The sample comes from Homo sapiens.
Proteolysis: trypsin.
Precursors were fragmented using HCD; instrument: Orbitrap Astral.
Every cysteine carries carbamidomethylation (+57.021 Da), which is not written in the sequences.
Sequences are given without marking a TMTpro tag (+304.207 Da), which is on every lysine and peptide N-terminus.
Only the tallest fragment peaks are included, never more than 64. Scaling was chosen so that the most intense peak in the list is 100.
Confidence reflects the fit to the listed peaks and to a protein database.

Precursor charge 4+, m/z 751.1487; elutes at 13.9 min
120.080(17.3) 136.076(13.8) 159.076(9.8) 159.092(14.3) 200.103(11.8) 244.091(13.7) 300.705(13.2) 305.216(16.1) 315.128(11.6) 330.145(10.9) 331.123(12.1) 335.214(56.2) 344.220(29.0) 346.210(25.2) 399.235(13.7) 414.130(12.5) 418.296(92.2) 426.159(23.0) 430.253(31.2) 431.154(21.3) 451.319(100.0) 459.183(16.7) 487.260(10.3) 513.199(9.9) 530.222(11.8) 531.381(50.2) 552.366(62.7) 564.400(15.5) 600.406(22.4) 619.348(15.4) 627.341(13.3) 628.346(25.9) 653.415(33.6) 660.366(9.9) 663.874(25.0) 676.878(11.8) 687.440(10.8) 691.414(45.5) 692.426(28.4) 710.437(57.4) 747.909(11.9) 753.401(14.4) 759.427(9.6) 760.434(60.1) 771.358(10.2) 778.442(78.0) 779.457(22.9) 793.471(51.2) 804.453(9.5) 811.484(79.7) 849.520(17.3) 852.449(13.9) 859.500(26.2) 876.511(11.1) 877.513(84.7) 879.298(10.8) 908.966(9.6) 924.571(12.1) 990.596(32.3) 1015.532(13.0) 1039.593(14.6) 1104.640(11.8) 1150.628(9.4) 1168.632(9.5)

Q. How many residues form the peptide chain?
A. Its length is 22 residues.

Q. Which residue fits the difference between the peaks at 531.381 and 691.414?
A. gap=160.033; residue=cysteine (C) with carbamidomethylation; residue mass=160.031

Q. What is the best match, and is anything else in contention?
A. LLCSVIGGTDQAQWEDITGTTK
Match probability: 0.99
Alternative assignments: -

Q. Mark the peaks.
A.
159.08 → int(GT)
159.09 → Imm-W
200.10 → int(QA)
244.09 → int(DQ)
305.22 → whole tag
315.13 → int(DQA)
331.12 → int(GGTD)
418.30 → b1
431.15 → int(WED)
451.32 → y1
531.38 → b2
552.37 → y2
653.42 → y3
691.41 → b3
692.43 → y4-H2O
710.44 → y4
760.43 → b4-H2O
778.44 → b4
793.47 → y5-H2O
811.48 → y5
849.52 → a5
859.50 → b5-H2O
877.51 → b5
924.57 → y6
990.60 → b6
1039.59 → y7
1104.64 → b8
1150.63 → y8-H2O
1168.63 → y8